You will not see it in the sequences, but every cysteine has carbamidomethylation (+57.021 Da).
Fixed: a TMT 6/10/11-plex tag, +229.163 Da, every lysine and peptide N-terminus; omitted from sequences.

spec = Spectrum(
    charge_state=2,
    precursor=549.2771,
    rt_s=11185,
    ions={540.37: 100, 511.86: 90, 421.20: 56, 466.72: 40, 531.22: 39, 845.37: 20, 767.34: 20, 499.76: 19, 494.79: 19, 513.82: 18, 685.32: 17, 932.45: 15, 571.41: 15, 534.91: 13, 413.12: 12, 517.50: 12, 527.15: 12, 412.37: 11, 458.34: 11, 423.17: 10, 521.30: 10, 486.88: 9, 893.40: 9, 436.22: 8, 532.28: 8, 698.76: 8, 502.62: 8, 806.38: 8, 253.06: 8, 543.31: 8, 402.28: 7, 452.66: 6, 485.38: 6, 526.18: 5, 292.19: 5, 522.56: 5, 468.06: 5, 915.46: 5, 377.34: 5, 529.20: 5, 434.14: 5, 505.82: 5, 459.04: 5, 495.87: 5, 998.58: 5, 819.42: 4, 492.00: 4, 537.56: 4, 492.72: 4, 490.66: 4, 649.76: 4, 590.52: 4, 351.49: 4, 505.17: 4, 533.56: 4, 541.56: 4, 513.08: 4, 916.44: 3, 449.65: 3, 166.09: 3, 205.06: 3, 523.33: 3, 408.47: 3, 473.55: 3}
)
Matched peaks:
| m/z | ion |
|---|---|
| 166.09 | y1+ |
| 253.06 | y2+ |
| 413.12 | y3+ |
| 458.34 | b2+ |
| 527.15 | y4+ |
| 540.37 | p-H2O++ |
| 543.31 | a3+ |
| 571.41 | b3+ |
| 685.32 | b4+ |
| 845.37 | b5+ |
| 915.46 | b6-NH3+ |
| 916.44 | b6-NH3+ M+1 |
| 932.45 | b6+ |
Rank 1: DLLNCSF (95%)
Modifications: only the fixed ones; Precursor mass error: -2.7 ppm; Bond coverage: 5 of 6; Source protein: Nicotinamide phosphoribosyltransferase (Nampt, Q80Z29); Protein positions: 393-399; Species: Rattus norvegicus; Specificity: one end was not made by the enzyme

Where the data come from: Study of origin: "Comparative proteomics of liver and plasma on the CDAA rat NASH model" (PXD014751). The specimen is from Rattus norvegicus. Liver homogenised, or plasma depleted of six abundant proteins; SDS denaturation, TCEP/iodoacetamide, acetone precipitation, trypsin/LysC digest, TMT labelling, high-pH reversed-phase fractionation into 8 fractions; nanoLC C18 75 cm, Orbitrap Fusion Lumos SPS-MS3. The sample: strain: Han Wistar (RjHan:WI); time: 12 weeks on diet; diet: CDAA and CSAA animals mixed in one TMT plex. Cleavage enzyme: trypsin. The mass spectrometer used was Orbitrap Fusion Lumos, with CID as the fragmentation method. Expect fragment mass errors of up to 0.5 m/z.